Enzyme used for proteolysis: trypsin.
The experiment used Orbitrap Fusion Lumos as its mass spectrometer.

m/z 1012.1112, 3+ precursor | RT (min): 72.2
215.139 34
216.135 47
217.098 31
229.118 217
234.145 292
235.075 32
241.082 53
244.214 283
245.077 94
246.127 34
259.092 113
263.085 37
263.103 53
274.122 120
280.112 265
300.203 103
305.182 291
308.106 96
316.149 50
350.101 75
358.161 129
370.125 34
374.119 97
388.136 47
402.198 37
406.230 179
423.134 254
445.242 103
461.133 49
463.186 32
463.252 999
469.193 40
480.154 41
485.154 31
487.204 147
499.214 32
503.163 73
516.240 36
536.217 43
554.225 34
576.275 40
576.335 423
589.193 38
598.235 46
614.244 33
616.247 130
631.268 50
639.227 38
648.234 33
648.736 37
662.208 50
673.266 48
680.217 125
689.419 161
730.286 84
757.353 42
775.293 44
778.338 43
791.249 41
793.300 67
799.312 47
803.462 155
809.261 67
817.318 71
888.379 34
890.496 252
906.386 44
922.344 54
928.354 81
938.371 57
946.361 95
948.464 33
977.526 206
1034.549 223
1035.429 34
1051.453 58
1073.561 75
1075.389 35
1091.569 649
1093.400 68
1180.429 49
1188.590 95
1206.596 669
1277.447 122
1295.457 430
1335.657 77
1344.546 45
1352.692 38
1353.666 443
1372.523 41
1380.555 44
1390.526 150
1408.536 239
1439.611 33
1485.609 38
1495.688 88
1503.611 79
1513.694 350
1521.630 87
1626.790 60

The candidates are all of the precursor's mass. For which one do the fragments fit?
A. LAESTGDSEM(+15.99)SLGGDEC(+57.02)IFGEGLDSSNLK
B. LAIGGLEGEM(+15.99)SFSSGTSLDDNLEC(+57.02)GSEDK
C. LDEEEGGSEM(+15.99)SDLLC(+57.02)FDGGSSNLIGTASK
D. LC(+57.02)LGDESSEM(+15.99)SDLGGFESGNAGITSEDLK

Answer: C

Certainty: 0.99
Peak identities: y2-H2O at 216.135, b2 at 229.118, y2 at 234.145, int(M(+15.99)S) at 235.075, int(EE-H2O) at 241.082, int(DE) at 245.077, int(LC(+57.02)-CO) at 246.127, int(EE) at 259.092, int(FD) at 263.103, int(LC(+57.02)) at 274.122, int(C(+57.02)F-CO) at 280.112, y3 at 305.182, int(C(+57.02)F) at 308.106, int(SDL) at 316.149, int(M(+15.99)SD) at 350.101, b3 at 358.161, int(EEE-H2O) at 370.125, int(DEE) at 374.119, int(EEE) at 388.136, int(SSNL) at 402.198, y4 at 406.230, int(C(+57.02)FD) at 423.134, y5-H2O at 445.242, int(M(+15.99)SDL) at 463.186, y5 at 463.252, b4-H2O at 469.193, int(C(+57.02)FDG) at 480.154, b4 at 487.204, int(DEEE) at 503.163, int(LC(+57.02)FD) at 536.217, y6 at 576.335, b5-H2O at 598.235, b5 at 616.247, b6 at 673.266, y7 at 689.419, b7 at 730.286, y15++ at 757.353, b8-H2O at 799.312, y8 at 803.462, b8 at 817.318, y9 at 890.496, b9-H2O at 928.354, b9 at 946.361, y10 at 977.526, y11 at 1034.549, y12-H2O at 1073.561, b10-H2O at 1075.389, y12 at 1091.569, b10 at 1093.400, b11 at 1180.429, y13-H2O at 1188.590, y13 at 1206.596, b12-H2O at 1277.447, b12 at 1295.457, y14-H2O at 1335.657, b13-CH4SO at 1344.546, y14 at 1353.666, a13 at 1380.555, b13-H2O at 1390.526, b13 at 1408.536, y15-H2O at 1495.688, b14-H2O at 1503.611, y15 at 1513.694, b14 at 1521.630, y16 at 1626.790